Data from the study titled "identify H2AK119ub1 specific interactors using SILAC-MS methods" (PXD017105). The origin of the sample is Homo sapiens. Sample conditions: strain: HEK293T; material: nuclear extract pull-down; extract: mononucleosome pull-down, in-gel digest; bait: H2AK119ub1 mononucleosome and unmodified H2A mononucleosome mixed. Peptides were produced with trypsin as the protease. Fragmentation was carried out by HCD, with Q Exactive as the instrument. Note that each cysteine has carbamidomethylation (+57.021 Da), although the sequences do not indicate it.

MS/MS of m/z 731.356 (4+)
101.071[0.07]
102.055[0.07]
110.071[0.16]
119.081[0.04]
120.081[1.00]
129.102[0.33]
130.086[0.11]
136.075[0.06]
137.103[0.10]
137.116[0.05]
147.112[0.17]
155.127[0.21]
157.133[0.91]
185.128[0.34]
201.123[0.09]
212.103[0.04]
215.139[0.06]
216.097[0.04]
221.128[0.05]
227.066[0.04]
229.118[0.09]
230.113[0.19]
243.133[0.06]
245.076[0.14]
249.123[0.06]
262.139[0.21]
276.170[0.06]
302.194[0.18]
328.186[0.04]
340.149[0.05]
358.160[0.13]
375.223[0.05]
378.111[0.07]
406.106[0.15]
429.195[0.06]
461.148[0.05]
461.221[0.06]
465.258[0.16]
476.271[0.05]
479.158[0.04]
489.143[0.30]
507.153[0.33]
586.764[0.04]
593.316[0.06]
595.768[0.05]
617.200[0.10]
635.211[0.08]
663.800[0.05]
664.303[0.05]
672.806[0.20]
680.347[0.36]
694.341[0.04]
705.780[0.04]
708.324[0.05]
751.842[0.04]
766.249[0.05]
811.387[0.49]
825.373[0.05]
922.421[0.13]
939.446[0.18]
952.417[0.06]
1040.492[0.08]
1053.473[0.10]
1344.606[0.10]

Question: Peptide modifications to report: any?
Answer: None.

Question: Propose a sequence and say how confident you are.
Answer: ALEDLVDFKELFSAPGHTEESMTIDK
Confidence: 0.99
Other contenders: nothing close

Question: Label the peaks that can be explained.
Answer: 102.055 Imm-E; 110.071 Imm-H; 120.081 Imm-F; 129.102 y1-H2O; 130.086 y1-NH3; 147.112 y1; 157.133 a2; 185.128 b2; 201.123 DL-CO internal; 215.139 TI internal; 227.066 ED-H2O internal; 229.118 DL internal; 243.133 LE internal; 245.076 ED internal; 262.139 y2; 276.170 FK internal; 328.186 DLV internal; 340.149 LED-H2O internal; 358.160 LED internal; 375.223 y3; 429.195 b4; 476.271 y4; 586.764 y10-H2O++; 595.768 y10++; 663.800 y12-H2O++; 664.303 y12-H2O++ M+1; 672.806 y12++; 694.341 y6; 708.324 y13++; 751.842 y14++; 825.373 y15++; 952.417 y8; 1053.473 y9; 1344.606 y12

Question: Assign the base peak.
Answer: The ion Imm-F gives the peak at m/z 120.081; it corresponds to the immonium ion of phenylalanine.

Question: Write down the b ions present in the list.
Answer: b2 and b4.

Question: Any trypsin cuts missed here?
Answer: 1, located after K9.